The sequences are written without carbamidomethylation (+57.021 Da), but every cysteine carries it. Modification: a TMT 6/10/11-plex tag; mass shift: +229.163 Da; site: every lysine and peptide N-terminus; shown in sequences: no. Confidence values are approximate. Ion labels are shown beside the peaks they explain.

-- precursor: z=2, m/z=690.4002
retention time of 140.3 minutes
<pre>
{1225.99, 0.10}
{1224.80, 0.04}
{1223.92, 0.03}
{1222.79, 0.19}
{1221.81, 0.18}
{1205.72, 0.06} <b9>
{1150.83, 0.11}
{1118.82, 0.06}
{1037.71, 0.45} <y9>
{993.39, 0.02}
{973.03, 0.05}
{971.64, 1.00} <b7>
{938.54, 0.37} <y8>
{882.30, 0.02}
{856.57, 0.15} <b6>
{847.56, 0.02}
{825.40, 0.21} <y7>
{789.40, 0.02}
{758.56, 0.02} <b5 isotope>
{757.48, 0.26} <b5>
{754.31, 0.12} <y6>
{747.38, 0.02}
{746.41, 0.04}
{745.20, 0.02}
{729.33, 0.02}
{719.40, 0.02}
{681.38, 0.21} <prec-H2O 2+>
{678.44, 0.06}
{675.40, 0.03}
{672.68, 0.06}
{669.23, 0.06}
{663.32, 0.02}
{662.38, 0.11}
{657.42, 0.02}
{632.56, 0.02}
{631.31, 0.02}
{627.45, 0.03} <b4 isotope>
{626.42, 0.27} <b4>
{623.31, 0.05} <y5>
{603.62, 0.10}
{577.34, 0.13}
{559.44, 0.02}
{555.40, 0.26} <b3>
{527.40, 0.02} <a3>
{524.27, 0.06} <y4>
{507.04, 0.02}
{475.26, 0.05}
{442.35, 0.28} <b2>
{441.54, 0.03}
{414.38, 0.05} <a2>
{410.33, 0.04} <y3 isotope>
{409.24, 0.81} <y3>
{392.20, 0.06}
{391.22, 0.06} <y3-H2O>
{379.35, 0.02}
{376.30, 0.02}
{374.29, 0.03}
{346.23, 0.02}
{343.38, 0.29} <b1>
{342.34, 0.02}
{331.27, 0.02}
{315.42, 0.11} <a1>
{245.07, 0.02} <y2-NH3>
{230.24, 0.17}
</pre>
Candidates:
1) LVLAMVDFSR, probability 0.99
Chemical formula: C60[13C]4H107N14[15N]O16S | Precursor error: +0.9 ppm | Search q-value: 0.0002 | Organism: Paratrimastix pyriformis

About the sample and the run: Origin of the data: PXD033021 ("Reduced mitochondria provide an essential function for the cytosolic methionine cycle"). Sample from Paratrimastix pyriformis. Experimental condition: material: cells; tmt channels: differential centrifugation subcellular fractions (LOPIT). The protease used was trypsin. Instrument = Orbitrap Fusion; fragmentation = CID. Fragments were measured at unit resolution, so match them within 0.5 m/z.